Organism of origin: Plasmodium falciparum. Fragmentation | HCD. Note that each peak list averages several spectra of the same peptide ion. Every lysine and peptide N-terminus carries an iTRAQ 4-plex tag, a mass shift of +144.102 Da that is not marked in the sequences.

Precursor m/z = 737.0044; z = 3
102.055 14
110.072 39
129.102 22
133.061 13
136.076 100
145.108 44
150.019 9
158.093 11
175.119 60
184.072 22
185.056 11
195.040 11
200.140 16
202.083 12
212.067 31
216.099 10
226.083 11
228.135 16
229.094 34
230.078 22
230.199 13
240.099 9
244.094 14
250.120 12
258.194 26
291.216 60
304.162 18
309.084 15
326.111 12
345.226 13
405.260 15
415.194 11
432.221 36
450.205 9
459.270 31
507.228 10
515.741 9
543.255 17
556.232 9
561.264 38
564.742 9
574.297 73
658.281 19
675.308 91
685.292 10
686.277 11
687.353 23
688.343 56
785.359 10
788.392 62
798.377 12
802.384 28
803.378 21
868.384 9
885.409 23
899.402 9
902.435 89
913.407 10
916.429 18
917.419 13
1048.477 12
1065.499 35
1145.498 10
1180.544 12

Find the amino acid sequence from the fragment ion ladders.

Charge 3+ and m/z 737.0044 put the neutral mass of the precursor at 2207.991 Da.

We read the y series from the C-terminus, starting from water plus a proton (19.018):
y1 175.119: +156.101 = R
y2 304.162: +129.043 = E
y3 432.221: +128.059 = Q
y4 561.264: +129.043 = E
y5 675.308: +114.044 = N
y6 788.392: +113.084 = L/I
y7 902.435: +114.043 = N
y8 1065.499: +163.064 = Y
Subtract the last y ion from the whole peptide (MH+): 1143.50 = residues not identified by this step

b series, N-terminal end first, starting from the mass of a proton (1.007):
b1 258.194: +257.187 = L/I with the terminal +144.10
b2 345.226: +87.032 = S
b3 459.270: +114.044 = N
b4 574.297: +115.027 = D
b5 688.343: +114.046 = N
b6 802.384: +114.041 = N
b7 916.429: +114.045 = N

b 916.429 plus y 1065.499 differs from the neutral mass plus two protons by 228.08 = a gap (could be M + P, or N + N, in either order)

Reading, N- to C-terminus: LSNDNNN{228.08}YNLNEQER (unresolved stretches are given as masses). Each L may be isoleucine.

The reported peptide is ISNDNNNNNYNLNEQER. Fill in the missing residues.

NN accounts for the 228.08 gap (calc. 228.086).
Calculated mass 2207.991 Da; observed 2207.991 Da.

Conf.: 0.99
Annotated peaks: 102.055 [imm(E)], 136.076 [imm(Y)], 145.108 [tag ion], 158.093 [y1-NH3], 175.119 [y1], 184.072 [SN-H2O internal], 200.140 [NL-CO internal], 202.083 [SN internal], 216.099 [NE-CO internal], 226.083 [NE-H2O internal], 228.135 [NL internal], 229.094 [NN internal], 230.078 [ND internal], 230.199 [a1], 244.094 [NE internal], 258.194 [b1], 304.162 [y2], 345.226 [b2], 415.194 [y3-NH3], 432.221 [y3], 459.270 [b3], 543.255 [y4-H2O], 561.264 [y4], 574.297 [b4], 658.281 [y5-NH3], 675.308 [y5], 688.343 [b5], 785.359 [b6-NH3], 788.392 [y6], 802.384 [b6], 803.378 [b6 13C], 885.409 [y7-NH3], 899.402 [b7-NH3], 902.435 [y7], 916.429 [b7], 917.419 [b7 13C], 1048.477 [y8-NH3], 1065.499 [y8]